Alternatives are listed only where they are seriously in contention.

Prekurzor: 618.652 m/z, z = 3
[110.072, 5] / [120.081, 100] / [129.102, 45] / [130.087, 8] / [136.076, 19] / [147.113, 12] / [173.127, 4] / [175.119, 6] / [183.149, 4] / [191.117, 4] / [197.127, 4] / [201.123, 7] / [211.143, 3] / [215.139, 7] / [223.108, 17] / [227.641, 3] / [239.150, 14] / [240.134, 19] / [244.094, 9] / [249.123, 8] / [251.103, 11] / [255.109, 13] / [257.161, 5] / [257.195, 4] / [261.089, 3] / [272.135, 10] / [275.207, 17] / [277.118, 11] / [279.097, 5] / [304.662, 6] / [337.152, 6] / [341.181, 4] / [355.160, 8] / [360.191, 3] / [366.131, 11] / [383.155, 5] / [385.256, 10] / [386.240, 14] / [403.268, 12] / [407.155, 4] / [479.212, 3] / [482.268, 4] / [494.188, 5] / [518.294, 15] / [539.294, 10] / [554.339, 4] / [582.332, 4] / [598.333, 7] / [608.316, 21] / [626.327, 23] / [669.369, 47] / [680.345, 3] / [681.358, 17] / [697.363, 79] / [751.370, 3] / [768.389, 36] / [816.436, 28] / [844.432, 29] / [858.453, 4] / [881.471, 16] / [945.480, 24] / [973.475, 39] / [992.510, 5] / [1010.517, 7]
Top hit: DRPLGSAFELSYDQKK
Posterior probability: 99%
Elemental formula: C82H128N22O27
Calculated mass: 1852.9319 Da
Peak assignments:
120.081 immonium F
129.102 y1-18
130.087 y1-17
136.076 immonium Y
147.113 y1
173.127 internal-LS-28
183.149 internal-PL-28
201.123 internal-LS
211.143 internal-PL
223.108 internal-SY-28
244.094 internal-DQ
249.123 internal-FE-28
251.103 internal-SY
255.109 b2-17
257.161 internal-QK
257.195 y2-18
272.135 b2
275.207 y2
277.118 internal-FE
279.097 internal-YD
304.662 b6-18(2+)
341.181 y5(2+)
366.131 internal-SYD
385.256 y3-18
386.240 y3-17
403.268 y3
407.155 internal-YDQ
479.212 internal-LSYD
482.268 b4
494.188 internal-SYDQ
518.294 y4
539.294 b5
598.333 a6
608.316 b6-18
626.327 b6
669.369 a7
681.358 y5
697.363 b7
751.370 y6-17
768.389 y6
816.436 a8
844.432 b8
881.471 y7
945.480 a9
973.475 b9
992.510 y8-18
1010.517 y8

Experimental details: Experimental condition: run type: standard. Fragmentation by HCD. Sample: chemically synthesised peptides.